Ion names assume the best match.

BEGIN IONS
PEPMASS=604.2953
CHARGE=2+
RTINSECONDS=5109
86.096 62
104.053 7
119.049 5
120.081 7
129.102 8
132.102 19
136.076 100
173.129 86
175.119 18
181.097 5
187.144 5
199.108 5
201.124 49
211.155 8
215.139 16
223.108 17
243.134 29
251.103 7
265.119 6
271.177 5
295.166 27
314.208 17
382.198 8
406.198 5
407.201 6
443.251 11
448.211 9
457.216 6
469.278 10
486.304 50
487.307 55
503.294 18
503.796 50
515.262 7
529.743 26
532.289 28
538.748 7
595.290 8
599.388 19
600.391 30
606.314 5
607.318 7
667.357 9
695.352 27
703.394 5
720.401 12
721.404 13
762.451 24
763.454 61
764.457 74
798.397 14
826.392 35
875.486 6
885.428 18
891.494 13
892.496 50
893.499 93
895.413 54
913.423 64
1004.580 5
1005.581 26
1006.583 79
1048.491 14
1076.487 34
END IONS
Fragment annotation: 132.10 y1 +L | 295.17 y2 +Y | 382.20 y3 +S | 532.29 b4 | 695.35 b5 +Y | 826.39 b6 +M | 913.42 b7 +S | 457.22 b7²⁺ | 1076.49 b8 +Y | 538.75 b8²⁺ | 515.26 b4-NH3 | 895.41 b7-H2O | 448.21 b7-H2O²⁺ | 529.74 b8-H2O²⁺ | 667.36 a5 | 798.40 a6 | 885.43 a7 | 1048.49 a8 | 595.29 precursor-H2O²⁺ | 86.10 immonium L/I | 104.05 immonium M | 120.08 immonium F | 136.08 immonium Y
Proposed peptide: RVFEYMSYL
Match confidence: 98%
Theoretical neutral mass: 1206.5743 Da
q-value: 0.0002
Protein match: Zinc finger protein 581 (ZNF581, Q9P0T4)
Residues whose order the peaks leave open: R1-E4
Looks chimeric with: SIIEYLPTLR (2+), giving 175.12 y1 | 201.12 b2 | 314.21 b3 | 443.25 b4 | 486.30 y4 | 599.39 y5 | 606.31 b5 | 762.45 y6 | 891.49 y7 | 1004.58 y8

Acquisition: Derived from Homo sapiens. Recorded for this sample: run type: fraction series; strain: SK-N-MC expressing HLA-A*02:01; material: cells; health: Ewing sarcoma; treatment: interferon gamma; dose: 100 IU/mL; time: 24 h; extract: HLA class I peptides (bb7.2 immunoprecipitation); fraction: 1. These are peptides measured without any protease digest. Fragmentation: HCD; instrument: Orbitrap Fusion.